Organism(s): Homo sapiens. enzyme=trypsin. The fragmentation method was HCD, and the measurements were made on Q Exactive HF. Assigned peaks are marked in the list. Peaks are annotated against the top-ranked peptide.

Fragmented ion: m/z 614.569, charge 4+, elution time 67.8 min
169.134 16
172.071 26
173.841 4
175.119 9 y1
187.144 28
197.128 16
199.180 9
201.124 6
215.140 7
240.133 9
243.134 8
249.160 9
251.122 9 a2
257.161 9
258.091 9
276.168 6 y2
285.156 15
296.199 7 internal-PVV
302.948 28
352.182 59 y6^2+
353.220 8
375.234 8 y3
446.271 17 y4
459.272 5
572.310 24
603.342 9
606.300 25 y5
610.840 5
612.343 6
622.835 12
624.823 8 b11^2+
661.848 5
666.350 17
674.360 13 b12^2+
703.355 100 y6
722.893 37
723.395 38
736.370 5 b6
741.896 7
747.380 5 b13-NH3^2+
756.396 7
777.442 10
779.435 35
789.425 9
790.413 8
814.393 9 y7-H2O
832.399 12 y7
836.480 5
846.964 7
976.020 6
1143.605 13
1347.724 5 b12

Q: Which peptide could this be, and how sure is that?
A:
#1 MFKLDTGKMPVVYLEPC(+57.02)AVTR - 0.99

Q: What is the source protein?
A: MAX gene-associated protein (MGA, Q8IWI9), residues 458 to 478.

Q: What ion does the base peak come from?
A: m/z 703.355 is labelled y6, which refers to the last 6 residues (PCAVTR), charge 1+.

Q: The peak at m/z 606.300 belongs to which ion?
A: The identity of the m/z 606.300 peak is y5: the last 5 residues (CAVTR), charge 1+.

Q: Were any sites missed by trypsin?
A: 2 missed: after K3 and K8.